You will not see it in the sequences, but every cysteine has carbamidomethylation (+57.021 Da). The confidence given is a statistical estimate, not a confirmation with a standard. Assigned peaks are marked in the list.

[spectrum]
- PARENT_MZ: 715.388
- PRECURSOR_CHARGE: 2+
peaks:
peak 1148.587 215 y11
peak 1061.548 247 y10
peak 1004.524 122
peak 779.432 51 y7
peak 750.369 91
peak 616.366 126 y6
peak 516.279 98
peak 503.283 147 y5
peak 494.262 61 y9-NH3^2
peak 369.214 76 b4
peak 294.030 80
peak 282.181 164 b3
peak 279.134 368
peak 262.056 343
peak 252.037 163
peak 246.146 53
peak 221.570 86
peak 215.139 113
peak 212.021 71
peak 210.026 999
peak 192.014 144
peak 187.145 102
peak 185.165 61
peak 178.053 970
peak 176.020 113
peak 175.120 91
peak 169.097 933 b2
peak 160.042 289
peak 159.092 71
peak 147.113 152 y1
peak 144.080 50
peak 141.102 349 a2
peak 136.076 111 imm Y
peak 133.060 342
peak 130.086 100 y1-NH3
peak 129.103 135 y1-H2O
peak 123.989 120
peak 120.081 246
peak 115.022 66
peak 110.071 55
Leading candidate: PALSGPQYLGEGLK
Certainty: 0.99
PTMs: none
Molecular formula: C65H104N16O20
Cleavages seen: 7 of 13
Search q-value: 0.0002
Measured neutral mass: 1428.761 Da

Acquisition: Digested with trypsin. Mass spectrometer used: Orbitrap Fusion. Where isotope peaks gave a fragment's charge, it was converted to its singly charged m/z.